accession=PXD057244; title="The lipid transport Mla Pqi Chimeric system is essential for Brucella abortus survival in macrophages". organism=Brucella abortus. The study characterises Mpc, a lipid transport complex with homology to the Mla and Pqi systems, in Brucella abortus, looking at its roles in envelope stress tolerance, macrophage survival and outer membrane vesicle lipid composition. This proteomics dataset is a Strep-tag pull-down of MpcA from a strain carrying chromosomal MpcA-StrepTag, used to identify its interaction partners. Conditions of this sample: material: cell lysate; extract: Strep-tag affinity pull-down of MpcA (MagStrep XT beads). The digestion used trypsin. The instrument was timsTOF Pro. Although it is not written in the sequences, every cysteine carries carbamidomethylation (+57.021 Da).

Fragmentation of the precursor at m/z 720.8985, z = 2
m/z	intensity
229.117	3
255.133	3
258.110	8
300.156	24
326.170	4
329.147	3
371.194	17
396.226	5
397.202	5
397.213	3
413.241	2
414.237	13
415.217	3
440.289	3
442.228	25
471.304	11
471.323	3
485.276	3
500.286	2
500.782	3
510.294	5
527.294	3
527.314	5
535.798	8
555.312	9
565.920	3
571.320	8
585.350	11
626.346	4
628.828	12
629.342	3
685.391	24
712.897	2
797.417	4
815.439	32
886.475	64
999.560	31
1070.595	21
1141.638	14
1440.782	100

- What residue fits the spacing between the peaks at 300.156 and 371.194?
  Here the gap is 71.038, a match for alanine (A) with its residue mass of 71.037.

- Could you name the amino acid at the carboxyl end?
  R, arginine.

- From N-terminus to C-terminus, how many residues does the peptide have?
  Its length is 14 residues.

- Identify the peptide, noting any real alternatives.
  ALDAALAETNPAKR
Confidence in the match: 99%

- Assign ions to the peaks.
  229.117 -> int(LD), 258.110 -> int(DAA), 300.156 -> b3, 371.194 -> b4, 414.237 -> a5, 415.217 -> int(LAET), 442.228 -> b5, 471.304 -> y4, 500.286 -> y9²⁺, 527.294 -> y10-NH3²⁺, 535.798 -> y10²⁺, 555.312 -> b6, 571.320 -> y11²⁺, 585.350 -> y5, 626.346 -> b7, 628.828 -> y12²⁺, 797.417 -> y7-H2O, 815.439 -> y7, 886.475 -> y8, 999.560 -> y9, 1070.595 -> y10, 1141.638 -> y11, 1440.782 -> precursor

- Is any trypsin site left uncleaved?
  1 altogether: after K13.